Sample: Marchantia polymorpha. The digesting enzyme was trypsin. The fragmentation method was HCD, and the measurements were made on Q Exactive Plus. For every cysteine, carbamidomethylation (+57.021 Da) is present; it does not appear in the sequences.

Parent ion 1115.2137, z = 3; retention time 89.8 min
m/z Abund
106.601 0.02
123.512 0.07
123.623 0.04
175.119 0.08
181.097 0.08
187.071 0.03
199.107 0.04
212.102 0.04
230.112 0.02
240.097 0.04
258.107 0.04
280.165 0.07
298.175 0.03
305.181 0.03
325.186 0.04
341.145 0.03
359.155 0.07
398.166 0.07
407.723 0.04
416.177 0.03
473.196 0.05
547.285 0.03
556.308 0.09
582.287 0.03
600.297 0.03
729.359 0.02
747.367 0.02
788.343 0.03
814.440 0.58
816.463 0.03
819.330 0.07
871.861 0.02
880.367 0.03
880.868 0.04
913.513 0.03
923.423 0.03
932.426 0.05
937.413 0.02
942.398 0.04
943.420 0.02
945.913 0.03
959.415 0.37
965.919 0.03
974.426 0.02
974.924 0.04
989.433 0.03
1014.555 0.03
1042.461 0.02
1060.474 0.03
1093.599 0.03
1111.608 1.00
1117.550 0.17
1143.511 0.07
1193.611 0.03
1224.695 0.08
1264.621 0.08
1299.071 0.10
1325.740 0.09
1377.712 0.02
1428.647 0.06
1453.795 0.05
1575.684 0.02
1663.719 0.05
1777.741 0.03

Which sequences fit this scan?
  (+42.01)-TNTGGSENRPPFQM(+15.99)SDLGATLPTVPGLSAVDR (prob. 0.99)

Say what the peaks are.
| m/z | ion |
|---|---|
| 175.119 | y1 |
| 181.097 | int PT-H2O |
| 199.107 | int PT |
| 230.112 | a2 |
| 240.097 | b2-H2O |
| 258.107 | b2 |
| 280.165 | int PTV-H2O |
| 298.175 | int PTV |
| 341.145 | b3-H2O |
| 359.155 | b3 |
| 398.166 | b4-H2O |
| 407.723 | y8(2+) |
| 416.177 | b4 |
| 473.196 | b5 |
| 547.285 | y5 |
| 556.308 | y11(2+) |
| 788.343 | b14(2+) |
| 814.440 | y8 |
| 880.367 | b16-H2O(2+) |
| 880.868 | b16-NH3(2+) |
| 913.513 | y9 |
| 942.398 | b9-NH3 |
| 945.913 | b17(2+) |
| 959.415 | b9 |
| 965.919 | b18-NH3(2+) |
| 974.426 | b18(2+) |
| 974.924 | b18(2+) M+1 |
| 1014.555 | y10 |
| 1060.474 | b20(2+) |
| 1093.599 | y11-H2O |
| 1111.608 | y11 |
| 1224.695 | y12 |
| 1325.740 | y13 |
| 1428.647 | b13 |
| 1453.795 | y15 |
| 1575.684 | b14 |
| 1777.741 | b16 |

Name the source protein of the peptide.
Nucleosome assembly protein (Mp_6g17990, A0AAF6BT83), residues 2 to 33; it is shared, with other genes numbering 1.

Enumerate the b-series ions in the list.
b2, b3, b4, b5, b9, b13, b14, b16, b17, b18 and b20.

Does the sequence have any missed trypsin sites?
No site was missed.

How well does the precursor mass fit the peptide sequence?
By calculation the m/z is 1115.2123, which means an error of +1.3 ppm.